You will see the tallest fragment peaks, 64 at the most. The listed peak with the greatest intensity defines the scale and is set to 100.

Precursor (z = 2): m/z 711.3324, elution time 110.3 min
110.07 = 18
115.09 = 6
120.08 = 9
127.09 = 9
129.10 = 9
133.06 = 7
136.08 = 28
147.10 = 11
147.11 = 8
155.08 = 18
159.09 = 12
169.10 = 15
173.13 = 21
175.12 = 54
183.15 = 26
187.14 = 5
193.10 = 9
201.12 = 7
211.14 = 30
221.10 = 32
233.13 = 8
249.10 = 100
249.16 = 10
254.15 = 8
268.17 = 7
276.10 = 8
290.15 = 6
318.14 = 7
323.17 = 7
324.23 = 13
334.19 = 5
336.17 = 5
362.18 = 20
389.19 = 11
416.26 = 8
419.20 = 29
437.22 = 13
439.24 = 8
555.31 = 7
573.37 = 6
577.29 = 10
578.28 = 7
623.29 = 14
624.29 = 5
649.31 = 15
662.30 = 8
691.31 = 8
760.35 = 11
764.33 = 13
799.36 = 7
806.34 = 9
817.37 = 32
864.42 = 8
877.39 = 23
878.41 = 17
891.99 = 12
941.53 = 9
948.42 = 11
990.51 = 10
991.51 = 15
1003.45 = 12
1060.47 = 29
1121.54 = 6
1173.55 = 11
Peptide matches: {"[Gln->pyro-Glu]-QHLGWGHWFDR": 0.99}
Calculated mass: 1420.6425 Da
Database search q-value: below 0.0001
Order taken from the database: Q1-H2
Explained peaks:
m/z 110.07: imm(H)
m/z 120.08: imm(F)
m/z 159.09: imm(W)
m/z 175.12: y1
m/z 221.10: a2
m/z 249.10: b2
m/z 290.15: y2
m/z 334.19: a3
m/z 362.18: b3
m/z 419.20: b4
m/z 437.22: y3
m/z 578.28: y9-H2O^2
m/z 623.29: y4
m/z 662.30: b6
m/z 760.35: y5
m/z 799.36: b7
m/z 817.37: y6
m/z 1003.45: y7
m/z 1060.47: y8
m/z 1173.55: y9

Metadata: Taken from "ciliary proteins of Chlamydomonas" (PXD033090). Sample source (organism): Chlamydomonas reinhardtii. Cilia isolated by pH shock deciliation and sucrose gradient; RIPA lysis, acetone precipitation, reduction/alkylation, trypsin digestion in SDC; nano-LC C18 (EASY-nLC1200) on Q Exactive HF-X, DDA top 20 HCD; label-free quantification. Recorded for this sample: strain: 21gr (CC-1690, mt+); genotype: wild type; material: cilia. Proteins were cut into peptides with trypsin. Fragmentation | HCD.